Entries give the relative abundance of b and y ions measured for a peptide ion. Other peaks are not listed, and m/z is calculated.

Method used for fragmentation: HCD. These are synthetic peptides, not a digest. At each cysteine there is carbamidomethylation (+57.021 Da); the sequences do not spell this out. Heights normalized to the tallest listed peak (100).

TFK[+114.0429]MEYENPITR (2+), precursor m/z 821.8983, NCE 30
175.119=8 (y1+);
249.123=7 (b2+);
276.167=9 (y2+);
389.251=2 (y3+);
486.303=24 (y4+);
491.261=40 (b3+);
600.346=22 (y5+);
622.302=9 (b4+);
697.840=34 (y10++);
729.389=25 (y6+);
751.344=5 (b5+);
771.375=6 (y11++);
892.452=46 (y7+);
914.408=2 (b6+);
1021.495=72 (y8+);
1152.535=100 (y9+);
1394.673=17 (y10+)

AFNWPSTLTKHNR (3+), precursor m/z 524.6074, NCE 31
175.119=5 (y1+);
219.113=17 (b2+);
289.162=3 (y2+);
333.156=11 (b3+);
426.221=9 (y3+);
435.251=5 (y7++);
478.767=9 (y8++);
527.294=100 (y9++);
554.316=5 (y4+);
620.333=23 (y10++);
655.363=9 (y5+);
677.355=20 (y11++);
750.889=1 (y12++);
768.448=4 (y6+);
869.495=3 (y7+);
956.527=6 (y8+);
1053.580=19 (y9+)

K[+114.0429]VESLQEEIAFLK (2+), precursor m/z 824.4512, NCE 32
147.113=20 (y1+);
260.197=23 (y2+);
342.214=34 (b2+);
407.265=27 (y3+);
464.740=3 (b7++);
471.256=31 (b3+);
478.302=42 (y4+);
529.262=8 (b8++);
558.288=6 (b4+);
585.804=4 (b9++);
591.386=19 (y5+);
621.322=3 (b10++);
671.372=14 (b5+);
720.429=15 (y6+);
799.431=7 (b6+);
849.472=20 (y7+);
928.473=7 (b7+);
977.530=26 (y8+);
1057.516=13 (b8+);
1090.614=19 (y9+);
1170.600=6 (b9+);
1177.646=46 (y10+);
1241.637=10 (b10+);
1306.689=100 (y11+);
1388.706=6 (b11+);
1405.757=19 (y12+);
1501.790=1 (b12+)

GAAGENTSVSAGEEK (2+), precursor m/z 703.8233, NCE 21
200.103=18 (b3+);
257.124=9 (b4+);
276.155=18 (y2+);
386.167=36 (b5+);
462.219=36 (y4+);
500.210=18 (b6+);
533.257=27 (y5+);
601.258=27 (b7+);
604.276=27 (y12++);
620.289=100 (y6+);
639.794=100 (y13++);
688.290=9 (b8+);
719.357=36 (y7+);
787.358=27 (b9+);
806.389=64 (y8+);
907.437=45 (y9+);
945.427=9 (b11+);
1021.480=73 (y10+);
1150.522=18 (y11+);
1207.544=27 (y12+)

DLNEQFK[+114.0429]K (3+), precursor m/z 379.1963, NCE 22
147.113=8 (y1+);
195.129=4 (y2++);
229.118=78 (b2+);
268.663=4 (y3++);
332.692=6 (y4++);
343.161=9 (b3+);
389.251=22 (y2+);
397.214=46 (y5++);
454.235=100 (y6++);
472.204=3 (b4+);
510.777=6 (y7++);
536.319=64 (y3+);
600.262=2 (b5+);
664.378=63 (y4+);
793.420=33 (y5+)

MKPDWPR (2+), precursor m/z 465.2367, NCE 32
175.119=5 (y1+);
260.143=8 (b2+);
272.172=4 (y2+);
335.669=16 (y5++);
399.716=5 (y6++);
458.251=41 (y3+);
573.278=8 (y4+);
670.331=100 (y5+);
798.426=2 (y6+)

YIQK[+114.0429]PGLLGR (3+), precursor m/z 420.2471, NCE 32
175.119=6 (y1+);
232.140=12 (y2+);
277.155=8 (b2+);
306.695=10 (y6++);
345.224=23 (y3+);
405.213=4 (b3+);
427.764=4 (y7++);
458.309=9 (y4+);
515.330=28 (y5+);
612.383=100 (y6+);
854.521=3 (y7+)

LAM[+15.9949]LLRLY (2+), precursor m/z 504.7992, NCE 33
182.081=90 (y1+);
185.128=34 (b2+);
295.165=31 (y2+);
332.164=28 (b3+);
357.720=8 (b6++);
412.739=9 (y6++);
451.266=24 (y3+);
564.350=67 (y4+);
677.434=100 (y5+);
714.433=23 (b6+);
824.470=73 (y6+);
895.507=45 (y7+)

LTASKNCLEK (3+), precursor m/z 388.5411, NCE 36
147.113=61 (y1+);
215.139=17 (b2+);
276.155=27 (y2+);
389.239=20 (y3+);
396.208=13 (y6++);
439.724=25 (y7++);
475.242=12 (y8++);
525.766=2 (y9++);
549.270=39 (y4+);
663.313=100 (y5+);
775.377=4 (b7+);
791.408=27 (y6+);
878.440=43 (y7+);
949.477=7 (y8+)

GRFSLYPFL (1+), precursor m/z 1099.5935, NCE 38
214.130=65 (b2+);
279.170=50 (y2+);
361.198=12 (b3+);
376.223=100 (y3+);
448.230=43 (b4+);
539.286=32 (y4+);
561.314=45 (b5+);
724.378=52 (b6+);
821.430=8 (b7+);
968.499=20 (b8+);
1042.572=8 (y8+)

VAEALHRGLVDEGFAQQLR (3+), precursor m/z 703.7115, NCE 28
171.113=39 (b2+);
175.119=8 (y1+);
288.203=4 (y2+);
300.155=19 (b3+);
371.193=17 (b4+);
381.716=4 (y6++);
389.222=6 (b7++);
416.262=7 (y3+);
417.733=10 (b8++);
474.275=37 (b9++);
484.277=4 (b5+);
523.809=29 (b10++);
544.320=21 (y4+);
581.322=40 (b11++);
615.357=40 (y5+);
621.336=7 (b6+);
645.844=29 (b12++);
674.354=26 (b13++);
744.900=19 (y13++);
747.889=17 (b14++);
762.426=14 (y6+);
777.437=2 (b7+);
783.407=9 (b15++);
813.429=87 (y14++);
819.447=42 (y7+);
847.436=5 (b16++);
869.971=54 (y15++);
905.490=62 (y16++);
911.466=6 (b17++);
947.542=5 (b9+);
948.490=32 (y8+);
968.008=2 (b18++);
970.011=100 (y17++);
1005.529=44 (y18++);
1046.611=2 (b10+);
1063.517=29 (y9+);
1161.637=2 (b11+);
1162.585=15 (y10+);
1332.691=4 (y12+)

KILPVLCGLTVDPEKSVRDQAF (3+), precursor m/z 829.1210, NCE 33
166.086=10 (y1+);
237.123=3 (y2+);
242.186=11 (b2+);
355.270=34 (b3+);
441.267=1 (b8++);
475.756=5 (y8++);
480.209=1 (y4+);
548.333=1 (b10++);
551.392=7 (b5+);
588.804=34 (y10++);
636.310=9 (y5+);
664.476=6 (b6+);
735.378=8 (y6+);
746.376=5 (y13++);
802.918=2 (y14++);
822.410=35 (y7+);
824.506=2 (b7+);
831.428=10 (y15++);
881.528=7 (b8+);
911.444=17 (y16++);
950.505=25 (y8+);
967.986=24 (y17++);
994.612=4 (b9+);
1017.520=5 (y18++);
1066.046=42 (y19++);
1079.548=7 (y9+);
1095.659=5 (b10+);
1122.588=9 (y20++);
1176.601=100 (y10+);
1291.628=18 (y11+);
1309.755=5 (b12+);
1390.696=6 (y12+);
1491.744=5 (y13+)

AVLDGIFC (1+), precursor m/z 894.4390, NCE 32
171.113=22 (b2+);
179.048=32 (y1+);
284.197=8 (b3+);
326.117=100 (y2+);
399.224=17 (b4+);
439.201=4 (y3+);
456.245=55 (b5+);
569.329=15 (b6+);
716.398=2 (b7+);
724.333=4 (y6+)

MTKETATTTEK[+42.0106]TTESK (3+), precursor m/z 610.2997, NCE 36
147.113=19 (y1+);
233.095=15 (b2+);
234.145=77 (y2+);
363.187=23 (y3+);
368.198=15 (y6++);
464.235=54 (y4+);
483.234=5 (b9++);
490.233=13 (b4+);
565.283=100 (y5+);
591.281=17 (b5+);
662.318=27 (b6+);
735.388=95 (y6+);
763.365=16 (b7+);
864.431=79 (y7+);
965.479=59 (y8+);
1066.526=17 (y9+)